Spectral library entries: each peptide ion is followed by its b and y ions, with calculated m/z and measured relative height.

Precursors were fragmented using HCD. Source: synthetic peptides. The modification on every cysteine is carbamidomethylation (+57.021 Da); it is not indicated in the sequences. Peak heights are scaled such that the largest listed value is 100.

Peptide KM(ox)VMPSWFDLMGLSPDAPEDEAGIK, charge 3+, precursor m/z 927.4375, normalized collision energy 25
    147.113 (6) (y1)
    276.138 (1) (b2)
    302.153 (2) (b5²⁺)
    317.218 (3) (y3)
    375.206 (5) (b3)
    388.255 (4) (y4)
    429.714 (6) (y8²⁺)
    438.709 (1) (b7²⁺)
    465.232 (1) (y9²⁺)
    506.247 (25) (b4)
    517.298 (4) (y5)
    569.757 (14) (b9²⁺)
    571.272 (65) (y11²⁺)
    603.299 (2) (b5)
    614.788 (29) (y12²⁺)
    626.299 (20) (b10²⁺)
    632.325 (3) (y6)
    671.330 (1) (y13²⁺)
    690.331 (3) (b6)
    691.819 (6) (b11²⁺)
    699.841 (2) (y14²⁺)
    720.330 (23) (b12²⁺)
    761.368 (2) (y7)
    765.361 (3) (y15²⁺)
    776.872 (13) (b13²⁺)
    820.388 (22) (b14²⁺)
    821.903 (3) (y16²⁺)
    858.420 (33) (y8)
    876.411 (6) (b7)
    929.457 (12) (y9)
    952.951 (1) (y18²⁺)
    961.946 (2) (b17²⁺)
    1023.479 (3) (b8)
    1044.484 (7) (y10)
    1138.506 (11) (b9)
    1141.537 (100) (y11)
    1228.569 (45) (y12)
    1251.590 (9) (b10)
    1341.653 (4) (y13)
    1382.630 (6) (b11)
    1398.675 (16) (y14)
    1439.652 (8) (b12)
    1529.715 (3) (y15)
    1552.736 (6) (b13)
    1639.768 (7) (b14)

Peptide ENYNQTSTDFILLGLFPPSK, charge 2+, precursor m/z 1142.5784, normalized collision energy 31
    234.145 (3) (y2)
    244.093 (14) (b2)
    331.198 (14) (y3)
    407.156 (2) (b3)
    428.250 (100) (y4)
    575.319 (17) (y5)
    688.403 (3) (y6)
    745.424 (20) (y7)
    858.508 (12) (y8)
    971.592 (15) (y9)
    1084.677 (3) (y10)
    1231.745 (4) (y11)
    1346.772 (8) (y12)
    1447.820 (8) (y13)
    1534.852 (9) (y14)
    1635.899 (8) (y15)

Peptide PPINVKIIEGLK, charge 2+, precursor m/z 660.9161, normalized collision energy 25
    147.113 (15) (y1)
    195.113 (4) (b2)
    260.197 (4) (y2)
    308.197 (5) (b3)
    317.218 (26) (y3)
    422.240 (3) (b4)
    446.261 (6) (y4)
    502.811 (1) (b9²⁺)
    507.321 (2) (y9²⁺)
    521.308 (9) (b5)
    531.321 (7) (b10²⁺)
    559.345 (6) (y5)
    563.863 (12) (y10²⁺)
    587.863 (26) (b11²⁺)
    612.390 (100) (y11²⁺)
    649.403 (5) (b6)
    672.429 (4) (y6)
    762.487 (5) (b7)
    800.524 (9) (y7)
    875.571 (7) (b8)
    899.592 (2) (y8)
    1004.614 (19) (b9)
    1013.635 (11) (y9)
    1061.635 (6) (b10)
    1126.719 (9) (y10)
    1174.719 (12) (b11)
    1223.772 (11) (y11)

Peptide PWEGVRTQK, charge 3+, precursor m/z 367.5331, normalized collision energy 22
    147.113 (9) (y1)
    284.139 (12) (b2)
    344.709 (7) (y6²⁺)
    363.190 (4) (b6²⁺)
    376.219 (2) (y3)
    409.230 (37) (y7²⁺)
    413.182 (4) (b3)
    413.714 (5) (b7²⁺)
    470.203 (5) (b4)
    477.743 (10) (b8²⁺)
    502.270 (100) (y8²⁺)
    532.320 (2) (y4)
    631.389 (1) (y5)
    688.410 (14) (y6)
    817.453 (5) (y7)

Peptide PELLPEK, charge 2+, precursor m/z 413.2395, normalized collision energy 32
    147.113 (21) (y1)
    227.103 (56) (b2)
    276.155 (7) (y2)
    340.187 (39) (b3)
    373.208 (100) (y3)
    453.271 (14) (b4)
    486.292 (13) (y4)
    550.324 (2) (b5)
    599.376 (10) (y5)
    679.366 (1) (b6)
    728.419 (16) (y6)

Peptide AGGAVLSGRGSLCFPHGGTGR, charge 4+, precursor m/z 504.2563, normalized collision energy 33
    129.066 (71) (b2)
    175.119 (25) (y1)
    186.087 (40) (b3)
    257.124 (18) (b4)
    292.649 (16) (y6²⁺)
    333.188 (3) (y3)
    341.175 (40) (y7²⁺)
    356.193 (4) (b5)
    390.210 (5) (y4)
    414.709 (4) (y8²⁺)
    447.231 (47) (y5)
    486.905 (6) (y14³⁺)
    515.916 (35) (y15³⁺)
    551.267 (5) (y10²⁺)
    553.611 (100) (y16³⁺)
    561.279 (3) (b18³⁺)
    584.290 (26) (y6)
    586.634 (89) (y17³⁺)
    610.313 (22) (y18³⁺)
    629.320 (53) (y19³⁺)
    648.327 (64) (y20³⁺)
    681.343 (54) (y7)
    729.855 (4) (y14²⁺)
    773.371 (20) (y15²⁺)
    828.411 (7) (y8)
    879.447 (6) (y17²⁺)

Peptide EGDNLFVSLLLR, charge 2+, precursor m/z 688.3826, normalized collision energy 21
    175.119 (12) (y1)
    187.071 (1) (b2)
    288.203 (16) (y2)
    302.098 (2) (b3)
    401.287 (17) (y3)
    416.141 (5) (b4)
    514.371 (12) (y4)
    529.225 (31) (b5)
    537.837 (1) (y9²⁺)
    595.351 (1) (y10²⁺)
    601.403 (74) (y5)
    623.861 (1) (y11²⁺)
    676.294 (15) (b6)
    700.472 (70) (y6)
    775.362 (12) (b7)
    847.540 (100) (y7)
    862.394 (2) (b8)
    960.624 (12) (y8)
    975.478 (2) (b9)
    1074.667 (5) (y9)
    1088.562 (4) (b10)
    1189.694 (2) (y10)
    1201.646 (2) (b11)

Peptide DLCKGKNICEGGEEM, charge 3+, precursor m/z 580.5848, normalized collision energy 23
    150.058 (51) (y1)
    229.118 (2) (b2)
    279.101 (4) (y2)
    389.149 (4) (b3)
    465.247 (1) (b8²⁺)
    517.244 (1) (b4)
    545.263 (2) (b9²⁺)
    574.265 (1) (b5)
    609.784 (3) (b10²⁺)
    638.295 (3) (b11²⁺)
    666.805 (6) (b12²⁺)
    676.303 (1) (y12²⁺)
    702.360 (1) (b6)
    731.327 (49) (b13²⁺)
    756.318 (2) (y13²⁺)
    795.848 (100) (b14²⁺)
    929.487 (1) (b8)
    1089.518 (1) (b9)

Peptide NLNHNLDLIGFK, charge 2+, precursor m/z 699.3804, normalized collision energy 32
    147.113 (100) (y1)
    228.134 (28) (b2)
    294.181 (24) (y2)
    351.203 (72) (y3)
    411.199 (7) (b7²⁺)
    464.287 (14) (y4)
    479.236 (7) (b4)
    528.795 (27) (y9²⁺)
    577.371 (21) (y5)
    585.817 (28) (y10²⁺)
    593.279 (8) (b5)
    642.359 (10) (y11²⁺)
    692.398 (7) (y6)
    706.363 (12) (b6)
    805.482 (12) (y7)
    821.390 (32) (b7)
    919.525 (30) (y8)
    934.474 (27) (b8)
    1047.558 (8) (b9)
    1056.584 (31) (y9)
    1104.580 (14) (b10)
    1170.627 (20) (y10)